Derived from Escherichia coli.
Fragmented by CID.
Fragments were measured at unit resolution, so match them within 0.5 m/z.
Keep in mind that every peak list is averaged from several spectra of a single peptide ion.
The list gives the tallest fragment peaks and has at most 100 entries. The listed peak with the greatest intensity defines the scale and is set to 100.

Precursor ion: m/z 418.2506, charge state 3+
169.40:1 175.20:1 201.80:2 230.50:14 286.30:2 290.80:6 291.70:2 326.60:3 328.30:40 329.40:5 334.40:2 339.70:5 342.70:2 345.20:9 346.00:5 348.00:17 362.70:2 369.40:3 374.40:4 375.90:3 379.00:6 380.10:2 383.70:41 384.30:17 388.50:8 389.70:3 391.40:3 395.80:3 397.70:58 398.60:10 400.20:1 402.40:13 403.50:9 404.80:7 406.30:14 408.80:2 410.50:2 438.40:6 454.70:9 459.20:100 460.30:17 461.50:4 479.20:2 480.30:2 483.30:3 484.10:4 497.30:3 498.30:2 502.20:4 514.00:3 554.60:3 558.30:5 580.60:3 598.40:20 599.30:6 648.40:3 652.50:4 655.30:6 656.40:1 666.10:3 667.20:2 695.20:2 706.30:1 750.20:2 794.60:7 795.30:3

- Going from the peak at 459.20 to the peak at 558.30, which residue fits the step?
  Gap: 99.10 | Match: valine (V) | Residue mass: 99.07

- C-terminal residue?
  Arginine (R).

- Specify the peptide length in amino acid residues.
  Length: 13 residues.

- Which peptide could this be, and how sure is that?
  1) KGPLTTPVGGGIR: 99%

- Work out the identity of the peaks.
  345.20 = y3 | 402.40 = y4 | 459.20 = y5 | 230.50 = y5++ | 558.30 = y6 | 655.30 = y7 | 328.30 = y7++ | 497.30 = b5 | 598.40 = b6 | 348.00 = b7++ | 794.60 = b8 | 397.70 = b8++ | 454.70 = b10++ | 483.30 = b11++ | 384.30 = y4-H2O | 460.30 = y5 isotope | 599.30 = b6 isotope | 656.40 = y7 isotope

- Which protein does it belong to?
  Isocitrate dehydrogenase [NADP] (icd, P08200), residues 100 to 112.

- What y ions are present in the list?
  y3, y4, y5, y6 and y7.